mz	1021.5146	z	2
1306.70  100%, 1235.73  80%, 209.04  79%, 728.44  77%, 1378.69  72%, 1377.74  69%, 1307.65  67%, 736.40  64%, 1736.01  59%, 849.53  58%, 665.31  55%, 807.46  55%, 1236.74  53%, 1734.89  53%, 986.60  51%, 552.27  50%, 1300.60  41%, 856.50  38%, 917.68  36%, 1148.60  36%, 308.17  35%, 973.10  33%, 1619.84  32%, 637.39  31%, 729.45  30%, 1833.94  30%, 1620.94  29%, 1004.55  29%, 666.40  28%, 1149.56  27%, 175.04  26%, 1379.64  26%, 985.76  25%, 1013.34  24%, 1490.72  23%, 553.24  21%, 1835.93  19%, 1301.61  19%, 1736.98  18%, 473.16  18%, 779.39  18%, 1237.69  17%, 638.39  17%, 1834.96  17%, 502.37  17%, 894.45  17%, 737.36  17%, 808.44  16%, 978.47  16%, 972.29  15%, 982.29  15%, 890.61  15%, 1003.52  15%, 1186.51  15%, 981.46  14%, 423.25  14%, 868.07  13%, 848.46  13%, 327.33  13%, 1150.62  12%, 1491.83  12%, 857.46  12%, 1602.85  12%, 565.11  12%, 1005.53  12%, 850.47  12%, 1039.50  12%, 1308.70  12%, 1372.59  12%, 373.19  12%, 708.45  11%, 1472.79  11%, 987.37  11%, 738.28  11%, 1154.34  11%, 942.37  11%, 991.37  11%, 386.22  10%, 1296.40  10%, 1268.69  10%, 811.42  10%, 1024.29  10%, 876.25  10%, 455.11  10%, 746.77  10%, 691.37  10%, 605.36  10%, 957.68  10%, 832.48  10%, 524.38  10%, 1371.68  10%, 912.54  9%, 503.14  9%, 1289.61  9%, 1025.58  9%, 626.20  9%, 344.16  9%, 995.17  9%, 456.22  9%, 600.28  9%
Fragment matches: 1306.70 -> y11, 1235.73 -> y10, 209.04 -> b2, 728.44 -> y6, 1378.69 -> y12 13C, 1377.74 -> y12, 1307.65 -> y11 13C, 736.40 -> b7, 1736.01 -> y15 13C, 665.31 -> b6, 807.46 -> b8, 1236.74 -> y10 13C, 1734.89 -> y15, 552.27 -> b5, 856.50 -> y7, 917.68 -> y16(2+), 1148.60 -> y9, 308.17 -> b3, 1619.84 -> y14, 637.39 -> a6, 729.45 -> y6 13C, 1833.94 -> y16, 1620.94 -> y14 13C, 666.40 -> b6 13C, 1149.56 -> y9 13C, 175.04 -> y1, 1490.72 -> y13, 553.24 -> b5 13C, 779.39 -> a8, 1834.96 -> y16 13C, 502.37 -> y4, 894.45 -> b9, 737.36 -> b7 13C, 808.44 -> b8 13C, 1186.51 -> b11, 423.25 -> b4, 868.07 -> y15(2+), 1491.83 -> y13 13C, 857.46 -> y7 13C, 1602.85 -> y14-17, 1039.50 -> b10-18, 373.19 -> y3, 708.45 -> a7, 1472.79 -> y13-18, 524.38 -> a5
Top candidate: AHVDELAASYEKPEEVVR
Confidence in the match: secure, 99%
Mods: none
Calculated monoisotopic mass: 2041.0116 Da
Share of listed intensity explained: 65%
Cleavages seen: 13 of 17
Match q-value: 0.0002
Neutral mass: 2041.015 Da
Stretches of unproven order: A1-H2, Y10-E11, P13-E14

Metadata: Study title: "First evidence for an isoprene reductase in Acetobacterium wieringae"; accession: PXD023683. Experimental condition: organism: enrichment culture (Acetobacterium wieringae and Comamonas sp.); material: cells; medium: H2/bicarbonate minimal medium; treatment: no isoprene; time: 10 days. The enzyme used for digestion was trypsin. Setup: Orbitrap Fusion Lumos, HCD. Fragment tolerance: 0.5 m/z.